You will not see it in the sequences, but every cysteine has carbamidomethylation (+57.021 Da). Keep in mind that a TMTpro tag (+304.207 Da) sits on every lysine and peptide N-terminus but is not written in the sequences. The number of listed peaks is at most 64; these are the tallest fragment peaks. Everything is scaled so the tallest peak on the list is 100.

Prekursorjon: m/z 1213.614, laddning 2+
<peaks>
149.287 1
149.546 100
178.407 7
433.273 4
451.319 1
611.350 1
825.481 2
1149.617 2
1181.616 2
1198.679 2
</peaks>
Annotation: y1 +K 451.319; y2 +C 611.350; y4 +TL 825.481; y7 +PLY 1198.679; b1 +Q 433.273; precursor-64(2+) 1181.616
Top candidate: QPSM[+15.9949]SETM[+15.9949]PLYTLCK
Confidence: highly likely
Runners-up: n/a
Calculated mass: 2425.2188 Da
Explained intensity: 10%
Bond coverage: 5 of 14
Species: Homo sapiens
Neutral mass: 2425.213 Da

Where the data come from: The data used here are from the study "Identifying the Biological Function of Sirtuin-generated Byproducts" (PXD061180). The sample is from Homo sapiens. Sample conditions: strain: HCT116; material: cell lysate; extract: soluble fraction after 48-58 °C heat gradient; multiplexed treatments: water control, O-acetyl-ADP-ribose, ADP-ribose, nicotinamide, NAD, AMP (1 mM each). Protease: trypsin. Instrument and fragmentation method: Orbitrap Fusion Lumos, HCD.